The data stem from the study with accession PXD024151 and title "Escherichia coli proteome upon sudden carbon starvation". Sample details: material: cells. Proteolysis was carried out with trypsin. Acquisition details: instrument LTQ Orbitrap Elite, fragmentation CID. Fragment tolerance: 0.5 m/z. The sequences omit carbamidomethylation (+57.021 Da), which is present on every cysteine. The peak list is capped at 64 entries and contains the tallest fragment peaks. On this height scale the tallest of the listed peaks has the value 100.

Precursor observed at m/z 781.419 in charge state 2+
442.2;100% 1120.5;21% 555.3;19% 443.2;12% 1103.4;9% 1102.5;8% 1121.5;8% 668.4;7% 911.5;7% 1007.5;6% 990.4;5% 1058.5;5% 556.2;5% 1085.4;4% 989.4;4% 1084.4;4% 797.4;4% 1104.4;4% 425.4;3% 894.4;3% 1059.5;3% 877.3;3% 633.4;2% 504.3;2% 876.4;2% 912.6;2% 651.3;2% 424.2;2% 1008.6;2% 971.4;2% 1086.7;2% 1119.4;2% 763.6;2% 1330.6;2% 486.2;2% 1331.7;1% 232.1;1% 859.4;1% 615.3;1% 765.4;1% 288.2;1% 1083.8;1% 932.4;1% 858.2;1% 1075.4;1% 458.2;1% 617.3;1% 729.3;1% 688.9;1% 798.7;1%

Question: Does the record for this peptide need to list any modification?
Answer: No, there is none to report.

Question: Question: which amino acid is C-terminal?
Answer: R, that is, arginine.

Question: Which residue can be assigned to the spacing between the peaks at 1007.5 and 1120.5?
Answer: The gap equals 113.0 and corresponds to leucine or isoleucine (L/I), which has a residue mass of 113.1.

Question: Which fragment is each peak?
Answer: 442.2 is y4; 1120.5 is b10; 555.3 is y5; 443.2 is y4 isotope; 1103.4 is b10-NH3; 1102.5 is b10-H2O; 1121.5 is b10 isotope; 668.4 is y6; 911.5 is y8; 1007.5 is b9; 990.4 is b9-NH3; 1058.5 is y9; 556.2 is y5 isotope; 989.4 is b9-H2O; 797.4 is y7; 1104.4 is b10-NH3 isotope; 894.4 is b8; 1059.5 is y9 isotope; 877.3 is b8-NH3; 876.4 is b8-H2O; 912.6 is y8 isotope; 651.3 is b6; 424.2 is y4-H2O; 1008.6 is b9 isotope; 1330.6 is b12; 1331.7 is b12 isotope

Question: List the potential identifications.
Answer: STSDLFNEIIPLGR, 99%

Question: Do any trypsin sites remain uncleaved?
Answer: No, none.

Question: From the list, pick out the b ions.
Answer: b6, b8, b9, b10 and b12.